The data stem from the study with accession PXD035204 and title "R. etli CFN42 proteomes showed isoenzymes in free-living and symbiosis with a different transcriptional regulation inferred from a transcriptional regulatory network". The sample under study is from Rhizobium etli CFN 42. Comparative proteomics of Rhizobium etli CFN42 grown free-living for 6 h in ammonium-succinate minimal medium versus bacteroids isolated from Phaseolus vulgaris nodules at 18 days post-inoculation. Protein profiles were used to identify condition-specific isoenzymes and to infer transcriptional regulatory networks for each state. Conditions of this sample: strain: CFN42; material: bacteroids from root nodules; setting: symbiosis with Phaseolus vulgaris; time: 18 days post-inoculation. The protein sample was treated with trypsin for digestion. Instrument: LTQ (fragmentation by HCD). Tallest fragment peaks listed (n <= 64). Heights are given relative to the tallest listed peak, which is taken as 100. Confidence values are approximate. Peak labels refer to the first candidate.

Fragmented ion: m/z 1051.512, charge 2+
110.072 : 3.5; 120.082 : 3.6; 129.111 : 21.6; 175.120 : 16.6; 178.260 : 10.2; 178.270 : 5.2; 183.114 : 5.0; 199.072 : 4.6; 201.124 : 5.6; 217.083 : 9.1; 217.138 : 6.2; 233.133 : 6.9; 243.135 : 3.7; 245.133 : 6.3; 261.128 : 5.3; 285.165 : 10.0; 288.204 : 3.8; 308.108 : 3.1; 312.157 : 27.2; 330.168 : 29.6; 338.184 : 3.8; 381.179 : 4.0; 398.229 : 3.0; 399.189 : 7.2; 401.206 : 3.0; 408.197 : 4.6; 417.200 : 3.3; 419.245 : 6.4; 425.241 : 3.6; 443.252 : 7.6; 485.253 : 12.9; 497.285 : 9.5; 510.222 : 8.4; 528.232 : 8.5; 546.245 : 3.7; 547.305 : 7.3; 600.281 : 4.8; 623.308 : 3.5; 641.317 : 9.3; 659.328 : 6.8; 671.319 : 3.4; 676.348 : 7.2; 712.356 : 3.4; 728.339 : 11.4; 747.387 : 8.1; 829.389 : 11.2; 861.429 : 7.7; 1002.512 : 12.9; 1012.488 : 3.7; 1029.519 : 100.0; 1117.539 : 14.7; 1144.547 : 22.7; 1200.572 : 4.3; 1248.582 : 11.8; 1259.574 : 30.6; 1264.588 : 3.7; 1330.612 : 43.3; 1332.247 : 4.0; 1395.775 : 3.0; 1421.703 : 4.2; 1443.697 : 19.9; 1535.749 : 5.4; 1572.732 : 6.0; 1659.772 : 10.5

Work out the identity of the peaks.
175.120: y1 +R, 288.204: y2 +I, 419.245: y3 +M, 547.305: y4 +Q, 676.348: y5 +E, 747.387: y6 +A, 861.429: y7 +N, 1029.519: y9 +PA, 1144.547: y10 +D, 1259.574: y11 +D, 1330.612: y12 +A, 1443.697: y13 +L, 1572.732: y14 +E, 1659.772: y15 +S, 201.124: b2 +LS, 330.168: b3 +E, 443.252: b4 +L, 659.328: b6 +SE, 1012.488: y9-17, 183.114: b2-18, 312.157: b3-18, 425.241: b4-18, 641.317: b6-18, 199.072: int(SE-18), 217.083: int(SE), 217.138: int(MI-28), 243.135: int(EL), 245.133: int(MI), 401.206: int(SELA), 417.200: int(SELS)

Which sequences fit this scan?
* LSELSELADDPANAEQMIR (99%)